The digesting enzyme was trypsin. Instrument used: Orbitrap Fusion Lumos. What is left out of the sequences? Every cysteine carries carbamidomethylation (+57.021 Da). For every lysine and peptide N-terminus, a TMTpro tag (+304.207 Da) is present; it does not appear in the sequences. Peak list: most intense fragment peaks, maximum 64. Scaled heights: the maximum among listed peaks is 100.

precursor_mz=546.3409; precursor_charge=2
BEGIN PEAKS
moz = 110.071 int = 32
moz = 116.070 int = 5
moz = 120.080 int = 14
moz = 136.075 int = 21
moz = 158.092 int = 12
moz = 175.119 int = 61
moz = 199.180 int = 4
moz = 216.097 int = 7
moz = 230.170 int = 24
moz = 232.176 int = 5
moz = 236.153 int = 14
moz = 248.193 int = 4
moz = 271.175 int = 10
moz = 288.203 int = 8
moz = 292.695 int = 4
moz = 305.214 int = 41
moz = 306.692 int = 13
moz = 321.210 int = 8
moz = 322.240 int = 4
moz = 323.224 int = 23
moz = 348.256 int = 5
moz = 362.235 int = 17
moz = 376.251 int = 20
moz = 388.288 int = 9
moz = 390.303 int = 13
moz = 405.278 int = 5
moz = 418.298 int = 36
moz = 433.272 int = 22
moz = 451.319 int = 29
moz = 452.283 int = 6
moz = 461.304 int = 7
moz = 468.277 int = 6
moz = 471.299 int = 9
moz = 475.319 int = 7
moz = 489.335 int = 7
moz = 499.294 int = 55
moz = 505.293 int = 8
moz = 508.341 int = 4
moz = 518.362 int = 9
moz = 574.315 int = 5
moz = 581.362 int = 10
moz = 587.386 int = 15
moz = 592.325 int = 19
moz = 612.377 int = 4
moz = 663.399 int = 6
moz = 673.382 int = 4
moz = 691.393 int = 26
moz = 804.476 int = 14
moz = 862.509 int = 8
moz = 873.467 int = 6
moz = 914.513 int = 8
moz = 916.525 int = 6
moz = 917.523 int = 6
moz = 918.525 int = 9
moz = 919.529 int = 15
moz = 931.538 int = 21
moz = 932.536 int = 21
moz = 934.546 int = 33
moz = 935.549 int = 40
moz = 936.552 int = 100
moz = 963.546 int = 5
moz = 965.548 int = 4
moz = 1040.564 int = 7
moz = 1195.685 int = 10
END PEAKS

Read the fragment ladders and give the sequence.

The 2+ precursor at m/z 546.3409 corresponds to a neutral mass of 1090.667 Da.

Here is the y series, read from the C-terminus and starting from water plus a proton (19.018):
y1 175.119: +156.101 = R
y2 288.203: +113.084 = L/I
y? 587.386: +299.183 = perhaps L/I + W (order unknown)
Subtracting the last y ion from MH+: 504.29 = perhaps A + E, after taking off the terminal +304.21 (order unknown)

Beginning at a proton (1.007), read the b ions from the N-terminus:
b1 376.251: +375.244 = A with the terminal +304.21
b2 505.293: +129.042 = E
b3 592.325: +87.032 = S
b4 691.393: +99.068 = V
b5 804.476: +113.083 = L/I
Step from the last b ion to MH+ less water: 269.19 = perhaps L/I + R (order unknown)

The spectrum is assigned to AESVLLR, calculated mass 1090.667 Da. The ladders do not distinguish L from I.

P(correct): 98%
Peak identities:
  175.119 y1
  305.214 whole tag
  691.393 b4
  376.251 b1
  592.325 b3
  587.386 y5
  804.476 b5
  158.092 y1-17
  271.175 y2-17
  505.293 b2
  288.203 y2
  663.399 a4
  574.315 b3-18
  348.256 a1
  673.382 b4-18